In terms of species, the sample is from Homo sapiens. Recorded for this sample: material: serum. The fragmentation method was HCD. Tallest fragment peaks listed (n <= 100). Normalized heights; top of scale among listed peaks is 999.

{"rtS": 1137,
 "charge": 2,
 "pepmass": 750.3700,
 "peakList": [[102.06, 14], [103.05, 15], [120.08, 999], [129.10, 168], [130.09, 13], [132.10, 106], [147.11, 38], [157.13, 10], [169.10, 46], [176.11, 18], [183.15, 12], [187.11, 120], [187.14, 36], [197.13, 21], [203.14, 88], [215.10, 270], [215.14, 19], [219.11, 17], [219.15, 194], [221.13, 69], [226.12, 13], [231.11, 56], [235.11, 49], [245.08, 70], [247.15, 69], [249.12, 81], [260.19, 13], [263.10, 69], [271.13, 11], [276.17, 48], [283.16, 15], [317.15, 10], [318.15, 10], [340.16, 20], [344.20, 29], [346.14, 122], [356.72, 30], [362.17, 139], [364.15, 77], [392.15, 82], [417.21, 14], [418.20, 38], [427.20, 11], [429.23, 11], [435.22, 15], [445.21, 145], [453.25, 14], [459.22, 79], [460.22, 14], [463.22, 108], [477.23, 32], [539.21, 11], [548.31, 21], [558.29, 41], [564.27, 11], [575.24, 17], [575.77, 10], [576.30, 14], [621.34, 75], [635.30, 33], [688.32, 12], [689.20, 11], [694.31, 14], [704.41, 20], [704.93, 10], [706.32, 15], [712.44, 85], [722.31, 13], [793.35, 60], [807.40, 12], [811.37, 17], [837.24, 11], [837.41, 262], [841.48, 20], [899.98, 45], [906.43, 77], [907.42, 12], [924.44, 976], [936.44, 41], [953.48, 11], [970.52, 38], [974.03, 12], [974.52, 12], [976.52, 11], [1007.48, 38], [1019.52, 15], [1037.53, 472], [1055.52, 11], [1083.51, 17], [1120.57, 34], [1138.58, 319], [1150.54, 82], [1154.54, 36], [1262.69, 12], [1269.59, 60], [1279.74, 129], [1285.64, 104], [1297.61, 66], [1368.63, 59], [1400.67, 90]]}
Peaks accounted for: y1+ +L = 132.10, y2+ +A = 203.14, y5+ +RDF = 621.34, y7+ +SE = 837.41, y8+ +S = 924.44, y9+ +L = 1037.53, y10+ +T = 1138.58, y11+ +F = 1285.64, y12+ +D = 1400.67, b2+ +VD = 215.10, b3+ +F = 362.17, b4+ +T = 463.22, b5+ +L = 576.30, b10+ = 1150.54, b10++ = 575.77, b11+ +F = 1297.61, y8-H2O+ = 906.43, y8-NH3+ = 907.42, y9-H2O+ = 1019.52, y10-H2O+ = 1120.57, b4-H2O+ = 445.21, b5-H2O+ = 558.29, a2+ = 187.11, a4+ = 435.22, a5+ = 548.31, int(TL-CO) = 187.14, int(TL-H2O) = 197.13, int(TL) = 215.14, int(FA) = 219.11, int(FT-CO) = 221.13, int(FT-H2O) = 231.11, int(DF-CO) = 235.11, int(FT) = 249.12, int(DF) = 263.10, int(DFT-H2O) = 346.14, int(DFT) = 364.15, int(SSER) = 460.22, int(DFTL) = 477.23, imm E = 102.06, imm F = 120.08
Interpretation: VDFTLSSERDFAL, 90%
Mods: none | Elemental formula: C67H102N16O23 | Share of listed intensity explained: 73% | Order taken from the database: S7-E8, R9-D10